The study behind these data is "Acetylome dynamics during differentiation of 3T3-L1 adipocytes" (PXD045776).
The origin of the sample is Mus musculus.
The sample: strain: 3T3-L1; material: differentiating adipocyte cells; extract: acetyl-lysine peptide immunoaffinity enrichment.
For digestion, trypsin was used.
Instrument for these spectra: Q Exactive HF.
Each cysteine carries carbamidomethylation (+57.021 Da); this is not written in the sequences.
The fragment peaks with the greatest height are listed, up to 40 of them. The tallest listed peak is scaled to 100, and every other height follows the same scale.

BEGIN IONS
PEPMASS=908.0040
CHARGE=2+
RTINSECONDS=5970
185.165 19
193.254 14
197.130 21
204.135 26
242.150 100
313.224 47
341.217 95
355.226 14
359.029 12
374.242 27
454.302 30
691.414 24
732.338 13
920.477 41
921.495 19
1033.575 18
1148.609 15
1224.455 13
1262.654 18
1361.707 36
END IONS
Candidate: GALVIVNDLGGDFK(ac)GIGK
How sure: 99%
Elemental formula: C82H135N21O25; Calculated monoisotopic mass: 1813.9938 Da; Mass error: -0.2 ppm; Bonds covered: 10 of 17; Species: Mus musculus; Neutral mass: 1813.993 Da
Annotation:
204.135,y2 +GK
374.242,y4 +GI
691.414,y6 +FK(ac)
920.477,y9 +GGD
1033.575,y10 +L
1148.609,y11 +D
1262.654,y12 +N
1361.707,y13 +V
242.150,b3 +GAL
341.217,b4 +V
454.302,b5 +I
313.224,a4